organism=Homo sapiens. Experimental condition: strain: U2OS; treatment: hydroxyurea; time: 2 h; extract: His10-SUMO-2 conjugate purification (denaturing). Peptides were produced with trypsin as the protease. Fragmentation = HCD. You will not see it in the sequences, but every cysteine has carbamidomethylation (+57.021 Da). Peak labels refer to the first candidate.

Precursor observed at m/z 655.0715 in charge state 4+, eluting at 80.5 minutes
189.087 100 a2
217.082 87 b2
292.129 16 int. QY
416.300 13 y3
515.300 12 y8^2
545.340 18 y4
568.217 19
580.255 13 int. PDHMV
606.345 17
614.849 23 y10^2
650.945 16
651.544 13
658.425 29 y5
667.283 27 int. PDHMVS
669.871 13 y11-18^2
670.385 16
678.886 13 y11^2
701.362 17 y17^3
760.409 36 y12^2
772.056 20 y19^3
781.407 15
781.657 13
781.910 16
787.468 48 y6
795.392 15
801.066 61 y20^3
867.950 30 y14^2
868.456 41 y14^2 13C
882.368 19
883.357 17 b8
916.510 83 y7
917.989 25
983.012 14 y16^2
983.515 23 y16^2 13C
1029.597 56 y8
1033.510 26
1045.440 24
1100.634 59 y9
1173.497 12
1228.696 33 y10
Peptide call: SESPDHMVSQYQQALEEIERLK
Certainty: 99%
Other contenders: n/a
Molecular formula: C111H177N31O40S
Mass error: +3.0 ppm
Taxon: Homo sapiens
Order not fixed by the main ion series: S1-E2, P4-D5, M7-V8, S9-Q10, R20-K22